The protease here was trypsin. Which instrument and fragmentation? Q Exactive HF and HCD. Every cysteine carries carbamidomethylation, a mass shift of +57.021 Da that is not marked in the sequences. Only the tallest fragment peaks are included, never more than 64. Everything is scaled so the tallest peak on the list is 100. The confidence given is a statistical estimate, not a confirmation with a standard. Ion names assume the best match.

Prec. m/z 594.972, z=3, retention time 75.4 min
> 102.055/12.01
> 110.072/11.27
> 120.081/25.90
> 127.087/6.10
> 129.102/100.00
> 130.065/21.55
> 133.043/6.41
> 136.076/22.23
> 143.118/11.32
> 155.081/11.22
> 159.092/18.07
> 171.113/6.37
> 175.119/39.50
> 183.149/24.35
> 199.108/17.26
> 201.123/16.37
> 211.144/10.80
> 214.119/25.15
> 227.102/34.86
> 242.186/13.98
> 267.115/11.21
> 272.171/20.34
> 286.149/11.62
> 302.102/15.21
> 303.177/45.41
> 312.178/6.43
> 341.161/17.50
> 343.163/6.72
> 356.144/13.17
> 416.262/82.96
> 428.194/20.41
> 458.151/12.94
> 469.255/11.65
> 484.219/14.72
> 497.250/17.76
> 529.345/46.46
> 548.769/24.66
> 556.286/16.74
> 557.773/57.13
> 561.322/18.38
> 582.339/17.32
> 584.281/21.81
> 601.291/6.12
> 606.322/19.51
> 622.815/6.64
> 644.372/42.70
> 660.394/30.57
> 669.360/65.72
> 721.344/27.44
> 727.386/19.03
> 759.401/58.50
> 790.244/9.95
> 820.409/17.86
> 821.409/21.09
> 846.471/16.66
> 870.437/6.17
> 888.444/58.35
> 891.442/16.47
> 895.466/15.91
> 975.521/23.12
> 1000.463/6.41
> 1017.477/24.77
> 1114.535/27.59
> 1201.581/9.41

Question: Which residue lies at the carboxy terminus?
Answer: It is arginine (R).

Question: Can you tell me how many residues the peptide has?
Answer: Residue count: 15.

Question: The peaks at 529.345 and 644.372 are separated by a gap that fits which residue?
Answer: The match is aspartate (D): gap 115.027, residue mass 115.027.

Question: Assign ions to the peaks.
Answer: 416.262 is y3, 759.401 is y6, 888.444 is y7, 557.773 is y9²⁺, 529.345 is y4, 303.177 is y2, 644.372 is y5, 175.119 is y1, 227.102 is int. PE, 1114.535 is y9, 1017.477 is y8, 548.769 is y9-H2O²⁺, 428.194 is int. GPWS, 159.092 is W immonium, 341.161 is int. GPW, 582.339 is b5, 199.108 is int. PE-CO, 895.466 is b8, 242.186 is b2, 356.144 is int. PEE, 102.055 is E immonium, 469.255 is int. KGPW, 286.149 is y2-NH3, 155.081 is int. GP, 1000.463 is y8-NH3, 870.437 is y7-H2O, 601.291 is y10²⁺, 127.087 is int. GP-CO

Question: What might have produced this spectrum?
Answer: IKGPWSPEEDDLLQR
Probability: 98%
Close rivals: none found
Another precursor seems to contribute: CNNDNGDVAVDFFHR (3+), giving 312.178 is y2, 721.344 is y5, 790.244 is b7, 820.409 is y6, 891.442 is y7